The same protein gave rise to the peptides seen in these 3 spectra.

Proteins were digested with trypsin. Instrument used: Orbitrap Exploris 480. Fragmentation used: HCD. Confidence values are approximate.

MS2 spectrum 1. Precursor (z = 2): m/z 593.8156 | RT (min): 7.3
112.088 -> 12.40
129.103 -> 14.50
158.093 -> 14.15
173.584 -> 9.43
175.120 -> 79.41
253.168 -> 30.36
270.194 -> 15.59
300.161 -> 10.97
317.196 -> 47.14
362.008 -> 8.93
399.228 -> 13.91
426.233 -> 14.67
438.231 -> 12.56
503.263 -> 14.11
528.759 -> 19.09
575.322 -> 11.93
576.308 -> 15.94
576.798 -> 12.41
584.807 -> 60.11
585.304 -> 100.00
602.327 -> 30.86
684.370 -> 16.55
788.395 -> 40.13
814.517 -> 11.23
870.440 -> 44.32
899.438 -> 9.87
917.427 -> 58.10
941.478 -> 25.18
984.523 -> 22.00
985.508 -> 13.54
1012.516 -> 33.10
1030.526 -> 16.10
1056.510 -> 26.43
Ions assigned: [(175.120, "y1 +R"), (317.196, "y3 +AA"), (503.263, "y5 +GE"), (602.327, "y6 +V"), (788.395, "y8 +GE"), (917.427, "y9 +E"), (270.194, "b2 +IR"), (585.304, "b5 +EGE"), (684.370, "b6 +V"), (870.440, "b8 +GE"), (941.478, "b9 +A"), (1012.516, "b10 +A"), (158.093, "y1-NH3"), (899.438, "y9-H2O"), (1056.510, "y10-NH3"), (528.759, "y10-NH3++"), (253.168, "b2-NH3"), (984.523, "a10"), (584.807, "prec-H2O++"), (112.088, "imm(R-NH3)")]
ID: IREGEVGEAAR
How sure: 99%

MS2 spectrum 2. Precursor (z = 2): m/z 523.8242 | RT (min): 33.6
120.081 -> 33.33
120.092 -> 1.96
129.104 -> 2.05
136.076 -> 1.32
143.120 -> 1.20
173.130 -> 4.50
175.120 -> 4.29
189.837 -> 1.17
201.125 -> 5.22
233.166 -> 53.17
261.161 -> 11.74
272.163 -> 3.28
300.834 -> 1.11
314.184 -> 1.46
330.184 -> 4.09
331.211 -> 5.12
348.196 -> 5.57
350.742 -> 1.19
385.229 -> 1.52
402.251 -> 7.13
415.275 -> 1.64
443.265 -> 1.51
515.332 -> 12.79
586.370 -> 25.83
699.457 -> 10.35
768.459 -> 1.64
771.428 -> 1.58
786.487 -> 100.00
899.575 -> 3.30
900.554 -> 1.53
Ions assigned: [(175.120, "y1 +R"), (331.211, "y3 +GV"), (402.251, "y4 +A"), (515.332, "y5 +L"), (586.370, "y6 +A"), (699.457, "y7 +L"), (786.487, "y8 +S"), (899.575, "y9 +I"), (261.161, "b2 +FI"), (348.196, "b3 +S"), (314.184, "y3-NH3"), (385.229, "y8-NH3++"), (330.184, "b3-H2O"), (443.265, "b4-H2O"), (233.166, "a2"), (173.130, "internal IS-CO"), (201.125, "internal IS"), (272.163, "internal SLA"), (120.081, "imm(F)")]
ID: FISLALAGVR
How sure: 99%

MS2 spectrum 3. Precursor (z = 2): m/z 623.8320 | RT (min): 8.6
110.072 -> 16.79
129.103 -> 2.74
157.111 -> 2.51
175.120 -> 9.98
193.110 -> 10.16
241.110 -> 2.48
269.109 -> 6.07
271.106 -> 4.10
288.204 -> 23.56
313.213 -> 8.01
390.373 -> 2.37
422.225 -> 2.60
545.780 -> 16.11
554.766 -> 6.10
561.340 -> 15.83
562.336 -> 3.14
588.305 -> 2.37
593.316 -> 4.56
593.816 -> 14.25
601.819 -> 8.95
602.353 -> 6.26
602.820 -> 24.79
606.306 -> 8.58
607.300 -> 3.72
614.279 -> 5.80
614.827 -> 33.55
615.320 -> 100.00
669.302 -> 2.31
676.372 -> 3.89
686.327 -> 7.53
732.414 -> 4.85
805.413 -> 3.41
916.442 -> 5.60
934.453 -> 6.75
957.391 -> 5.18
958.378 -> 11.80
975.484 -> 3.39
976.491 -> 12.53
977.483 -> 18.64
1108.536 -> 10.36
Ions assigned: [(175.120, "y1 +R"), (561.340, "y5"), (676.372, "y6 +D"), (805.413, "y7 +E"), (934.453, "y8 +E"), (545.780, "y9++ +R"), (313.213, "b2 +RR"), (686.327, "b5 +EED"), (157.111, "y1-H2O"), (916.442, "y8-H2O"), (669.302, "b5-NH3"), (614.827, "prec-H2O++"), (615.320, "prec-NH3++")]
ID: RREEDLTTAR
How sure: 99%

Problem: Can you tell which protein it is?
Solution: Sensory/regulatory protein RpfC (C3Y92_08115, A0A4P6HJY6, Solidesulfovibrio carbinolicus).

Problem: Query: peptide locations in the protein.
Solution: FISLALAGVR (200-209), RREEDLTTAR (409-418), IREGEVGEAAR (742-752).

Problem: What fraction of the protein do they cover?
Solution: That is 31 of 919 residues, so 3%.